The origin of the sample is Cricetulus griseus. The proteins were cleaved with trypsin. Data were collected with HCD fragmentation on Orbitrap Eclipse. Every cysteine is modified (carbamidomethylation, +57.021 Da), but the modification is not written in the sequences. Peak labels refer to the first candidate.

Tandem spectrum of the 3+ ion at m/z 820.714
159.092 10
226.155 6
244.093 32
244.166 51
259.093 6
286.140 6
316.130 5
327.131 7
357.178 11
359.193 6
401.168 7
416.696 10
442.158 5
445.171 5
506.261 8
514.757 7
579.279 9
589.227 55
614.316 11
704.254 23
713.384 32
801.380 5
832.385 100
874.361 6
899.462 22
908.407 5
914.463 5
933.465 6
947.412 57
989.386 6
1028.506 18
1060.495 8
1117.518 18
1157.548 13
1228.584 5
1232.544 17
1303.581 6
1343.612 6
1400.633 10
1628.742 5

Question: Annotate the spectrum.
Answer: {"159.092": "immonium W", "226.155": "y2-H2O", "244.093": "b2", "244.166": "y2", "259.093": "int. EE", "286.140": "int. DGL", "316.130": "int. WE", "327.131": "int. DPN", "357.178": "b3", "359.193": "y3", "401.168": "int. DGLD", "416.696": "y7++", "442.158": "int. DPND", "445.171": "int. WEE", "506.261": "y4", "514.757": "b8++", "579.279": "b9++", "589.227": "int. PNDFD", "614.316": "b5", "713.384": "b6", "832.385": "y7", "899.462": "b7", "947.412": "y8", "1028.506": "b8", "1060.495": "y9", "1117.518": "y10", "1157.548": "b9", "1228.584": "b10", "1232.544": "y11", "1303.581": "y12", "1343.612": "b11", "1400.633": "b12", "1628.742": "b14"}

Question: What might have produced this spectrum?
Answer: DQLKEVWEEADGLDPNDFDPK
Certainty: 99%

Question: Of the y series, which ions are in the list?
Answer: y2, y3, y4, y7, y8, y9, y10, y11 and y12.

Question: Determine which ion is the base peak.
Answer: The annotation at m/z 832.385 is y7, which stands for the last 7 residues (PNDFDPK), charge 1+.

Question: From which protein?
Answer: Nucleobindin-2-like protein (H671_3g8966, A0A061IH04), residues 240 to 260; number of other genes with the same peptide: 3.

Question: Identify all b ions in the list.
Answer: b2, b3, b5, b6, b7, b8, b9, b10, b11, b12 and b14.